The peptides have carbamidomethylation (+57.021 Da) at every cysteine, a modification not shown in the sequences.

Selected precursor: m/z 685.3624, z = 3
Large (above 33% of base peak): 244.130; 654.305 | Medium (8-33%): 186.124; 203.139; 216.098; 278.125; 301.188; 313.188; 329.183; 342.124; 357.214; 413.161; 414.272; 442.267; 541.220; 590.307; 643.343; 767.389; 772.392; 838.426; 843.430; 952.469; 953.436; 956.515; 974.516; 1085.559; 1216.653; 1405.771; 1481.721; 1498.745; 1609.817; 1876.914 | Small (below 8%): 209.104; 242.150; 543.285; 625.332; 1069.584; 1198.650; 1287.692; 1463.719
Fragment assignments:
ion	m/z
y2+ +AL	203.139
y10+	974.516
y13+ +GGK	1216.653
y14+ +A	1287.692
b3+ +M[+15.9949]GH	342.124
b4+ +A	413.161
b6+ +GA	541.220
b7+ +I	654.305
b8+ +I	767.389
b9+ +A	838.426
b11+ +GG	952.469
b17+	1481.721
b18+ +K	1609.817
y10-H2O+	956.515
y13-H2O+	1198.650
b3-CH4SO+	278.125
b7-CH4SO+	590.307
b17-H2O+	1463.719
internal GK	186.124
internal HA	209.104
internal GAI	242.150
internal DK	244.130
internal AGAI	313.188
internal DKI	357.214
internal KIEA	442.267
Proposed sequence: M[+15.9949]GHAGAIIAGGKGTAGDKIEAL
Confidence: almost certain
Modifications: oxidation on M1 | Chemical formula: C87H148N26O29S | Protein's organism: Caenorhabditis elegans | Measured neutral mass: 2053.065 Da | Cleavage: one end was not made by the enzyme | Residues the ladder does not order: M1-H3, G5-A6, G13-D17, I19-E20, A21-L22

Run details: This one is from Caenorhabditis elegans. Recorded for this sample: strain: syp-4::ha(ie29); gfp::cosa-1(meIs8); genotype: HA-tagged SYP-4, GFP-tagged COSA-1; material: meiotic nuclei from germline; time: young adult (48 hours after L1); medium: peptone-enriched nematode growth medium with E. coli OP50; treatment: bait: anti-HA antibody (SYP-4::HA); extract: anti-HA immunoprecipitation, in-gel digestion. Protein cleavage by chymotrypsin.